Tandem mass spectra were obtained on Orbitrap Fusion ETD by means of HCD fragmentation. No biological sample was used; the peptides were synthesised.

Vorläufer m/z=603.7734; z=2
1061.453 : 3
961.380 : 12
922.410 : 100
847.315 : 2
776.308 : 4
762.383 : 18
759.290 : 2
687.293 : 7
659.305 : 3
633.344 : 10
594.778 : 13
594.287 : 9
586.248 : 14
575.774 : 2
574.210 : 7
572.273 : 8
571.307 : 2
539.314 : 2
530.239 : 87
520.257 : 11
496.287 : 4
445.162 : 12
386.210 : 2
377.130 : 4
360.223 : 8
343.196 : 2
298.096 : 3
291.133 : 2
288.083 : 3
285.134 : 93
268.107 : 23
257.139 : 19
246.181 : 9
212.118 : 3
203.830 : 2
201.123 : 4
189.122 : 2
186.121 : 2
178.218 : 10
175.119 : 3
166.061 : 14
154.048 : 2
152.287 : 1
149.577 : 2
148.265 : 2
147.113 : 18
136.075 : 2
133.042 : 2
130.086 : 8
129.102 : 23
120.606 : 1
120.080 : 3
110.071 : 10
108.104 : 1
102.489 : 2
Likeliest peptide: FHC[Carbamidomethyl]EIC[Carbamidomethyl]NVK 99%
Chemical formula: C51H79N15O15S2
Share of listed intensity explained: 76%
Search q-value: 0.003
Peptide ends: one end was not made by the enzyme
Annotated peaks: {"110.071": "immonium H", "120.080": "immonium F", "129.102": "y1-H2O+", "130.086": "y1-NH3+", "133.042": "immonium C(cam)", "147.113": "y1+", "246.181": "y2+", "257.139": "a2+", "285.134": "b2+", "298.096": "internal HC[Carbamidomethyl]", "343.196": "y3-NH3+", "360.223": "y3+", "445.162": "b3+", "520.257": "y4+", "530.239": "y8++", "574.210": "b4+", "633.344": "y5+", "659.305": "a5+", "687.293": "b5+", "762.383": "y6+", "847.315": "b6+", "922.410": "y7+", "961.380": "b7+"}